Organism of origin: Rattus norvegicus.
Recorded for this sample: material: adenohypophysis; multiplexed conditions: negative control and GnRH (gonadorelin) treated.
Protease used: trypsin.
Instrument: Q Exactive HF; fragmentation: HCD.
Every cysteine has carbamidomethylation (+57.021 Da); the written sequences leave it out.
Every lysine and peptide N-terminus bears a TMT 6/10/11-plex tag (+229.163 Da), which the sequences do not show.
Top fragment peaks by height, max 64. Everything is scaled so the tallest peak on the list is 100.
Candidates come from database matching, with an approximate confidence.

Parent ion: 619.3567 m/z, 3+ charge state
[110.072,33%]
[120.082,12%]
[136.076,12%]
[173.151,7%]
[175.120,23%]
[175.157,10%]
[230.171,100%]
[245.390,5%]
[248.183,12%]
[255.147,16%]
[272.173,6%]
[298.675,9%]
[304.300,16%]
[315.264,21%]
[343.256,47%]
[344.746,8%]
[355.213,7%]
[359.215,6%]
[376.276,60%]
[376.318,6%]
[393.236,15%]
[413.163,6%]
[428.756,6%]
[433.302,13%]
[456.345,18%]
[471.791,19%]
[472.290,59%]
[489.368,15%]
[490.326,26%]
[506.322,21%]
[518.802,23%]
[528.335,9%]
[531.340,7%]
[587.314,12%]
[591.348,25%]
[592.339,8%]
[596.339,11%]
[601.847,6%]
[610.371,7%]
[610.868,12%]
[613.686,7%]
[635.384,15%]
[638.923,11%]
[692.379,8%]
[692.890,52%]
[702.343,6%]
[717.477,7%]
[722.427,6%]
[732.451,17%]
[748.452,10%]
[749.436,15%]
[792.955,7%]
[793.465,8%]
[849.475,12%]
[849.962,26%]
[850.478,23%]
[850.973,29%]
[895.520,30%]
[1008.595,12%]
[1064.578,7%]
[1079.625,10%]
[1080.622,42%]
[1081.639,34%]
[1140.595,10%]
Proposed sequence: EKPELVDDLSPR
Probability correct: 99%
Mods: only the fixed ones
Monoisotopic mass: 1855.0457 Da
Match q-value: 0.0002
From protein: Protein piccolo (Pclo, Q9JKS6)
Species: Rattus norvegicus
Marked peaks:
[110.072,33%] (?)
[120.082,12%] (?)
[136.076,12%] (?)
[173.151,7%] (?)
[175.120,23%] (y1)
[175.157,10%] (?)
[230.171,100%] (intact tag)
[245.390,5%] (?)
[248.183,12%] (?)
[255.147,16%] (y2-NH3)
[272.173,6%] (y2)
[298.675,9%] (?)
[304.300,16%] (?)
[315.264,21%] (?)
[343.256,47%] (?)
[344.746,8%] (?)
[355.213,7%] (?)
[359.215,6%] (b1)
[376.276,60%] (?)
[376.318,6%] (?)
[393.236,15%] (?)
[413.163,6%] (?)
[428.756,6%] (?)
[433.302,13%] (?)
[456.345,18%] (?)
[471.791,19%] (b4(2+))
[472.290,59%] (y4)
[489.368,15%] (?)
[490.326,26%] (?)
[506.322,21%] (?)
[518.802,23%] (?)
[528.335,9%] (b5(2+))
[531.340,7%] (?)
[587.314,12%] (y5)
[591.348,25%] (?)
[592.339,8%] (?)
[596.339,11%] (?)
[601.847,6%] (?)
[610.371,7%] (?)
[610.868,12%] (?)
[613.686,7%] (prec-NH3(3+))
[635.384,15%] (b7(2+))
[638.923,11%] (?)
[692.379,8%] (?)
[692.890,52%] (b8(2+))
[702.343,6%] (y6)
[717.477,7%] (?)
[722.427,6%] (?)
[732.451,17%] (?)
[748.452,10%] (?)
[749.436,15%] (b9(2+))
[792.955,7%] (b10(2+))
[793.465,8%] (?)
[849.475,12%] (?)
[849.962,26%] (?)
[850.478,23%] (?)
[850.973,29%] (?)
[895.520,30%] (?)
[1008.595,12%] (?)
[1064.578,7%] (?)
[1079.625,10%] (?)
[1080.622,42%] (?)
[1081.639,34%] (?)
[1140.595,10%] (y10)